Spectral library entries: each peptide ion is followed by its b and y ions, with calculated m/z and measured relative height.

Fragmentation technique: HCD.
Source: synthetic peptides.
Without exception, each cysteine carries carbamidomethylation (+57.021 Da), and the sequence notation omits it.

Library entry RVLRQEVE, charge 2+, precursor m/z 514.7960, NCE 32
391.735,100 "b6^2+"
441.269,38 "b7^2+"
872.484,25 "y7"
148.060,22 "y1"
773.415,17 "y6"
247.129,13 "y2"
327.214,10 "b5^2+"
369.261,10 "b3"
525.362,10 "b4"
263.185,8 "b4^2+"
256.177,4 "b2"
504.230,3 "y4"
660.331,3 "y5"

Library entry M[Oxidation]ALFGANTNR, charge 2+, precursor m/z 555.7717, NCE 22
779.379,100 "y7"
332.164,62 "b3"
632.311,62 "y6"
219.080,49 "b2"
892.464,31 "y8"
479.232,15 "b4"
504.252,9 "y4"
575.290,8 "y5"
446.735,6 "y8^2+"
390.210,4 "y3"
963.501,4 "y9"
536.254,3 "b5"
607.291,3 "b6"
289.162,2 "y2"
175.119,1 "y1"

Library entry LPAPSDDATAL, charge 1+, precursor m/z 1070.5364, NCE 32
789.362,100 "y8"
957.452,42 "y10"
696.320,33 "b7"
211.144,31 "b2"
282.181,22 "b3"
581.293,22 "b6"
939.442,21 "b10"
767.357,18 "b8"
868.405,15 "b9"
860.400,12 "y9"
379.234,10 "b4"
466.266,10 "b5"
304.187,3 "y3"
203.139,2 "y2"

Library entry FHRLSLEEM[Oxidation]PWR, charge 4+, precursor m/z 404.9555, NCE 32
458.251,100 "y3"
442.243,39 "b7^2+"
175.119,35 "y1"
361.198,21 "y2"
377.722,19 "b6^2+"
506.764,17 "b8^2+"
441.236,13 "b3"
883.478,12 "b7"
229.629,11 "y3^2+"
285.135,11 "b2"
754.436,11 "b6"
321.180,10 "b5^2+"
641.352,10 "b5"
221.121,3 "b3^2+"
387.190,2 "b9^3+"
554.320,2 "b4"
1012.521,1 "b8"

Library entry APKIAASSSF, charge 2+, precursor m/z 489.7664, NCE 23
166.086,100 "y1"
813.446,89 "b9"
253.118,74 "y2"
726.414,63 "b8"
454.248,41 "y9^2+"
639.382,36 "b7"
552.350,32 "b6"
481.313,24 "b5"
810.436,17 "y8"
407.227,15 "b9^2+"
340.150,14 "y3"
498.219,13 "y5"
410.276,11 "b4"
427.182,11 "y4"
297.192,8 "b3"
682.341,7 "y7"
169.097,6 "b2"
907.488,6 "y9"
363.711,5 "b8^2+"
569.257,5 "y6"
320.195,3 "b7^2+"

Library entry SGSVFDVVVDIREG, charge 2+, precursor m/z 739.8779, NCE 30
787.431,100 "y7"
474.267,85 "y4"
1148.595,85 "y10"
1001.526,82 "y9"
688.362,62 "y6"
886.499,48 "y8"
232.093,42 "b3"
589.294,42 "y5"
331.161,20 "b4"
593.257,17 "b6"
361.183,16 "y3"
692.325,13 "b7"
478.230,8 "b5"
145.061,7 "b2"
791.393,7 "b8"
1247.663,4 "y11"
890.462,2 "b9"

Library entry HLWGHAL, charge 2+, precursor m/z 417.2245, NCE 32
316.159,100 "b5^2+"
494.251,76 "b4"
251.150,62 "b2"
132.102,26 "y1"
340.198,24 "y3"
203.139,22 "y2"
583.299,21 "y5"
631.310,17 "b5"
397.219,14 "y4"
696.383,11 "y6"
351.677,8 "b6^2+"
437.230,5 "b3"

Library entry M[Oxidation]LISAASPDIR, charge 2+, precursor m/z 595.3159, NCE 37
288.203,100 "y2"
816.421,50 "y8"
261.127,38 "b2"
374.211,33 "b3"
929.505,22 "y9"
175.119,15 "y1"
658.352,11 "y6"
729.389,11 "y7"
587.315,7 "y5"
500.283,5 "y4"
1042.589,2 "y10"

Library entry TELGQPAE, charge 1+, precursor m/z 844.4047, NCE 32
316.150,100 "y3"
231.098,55 "b2"
344.182,23 "b3"
219.098,16 "y2"
529.262,15 "b5"
401.203,12 "b4"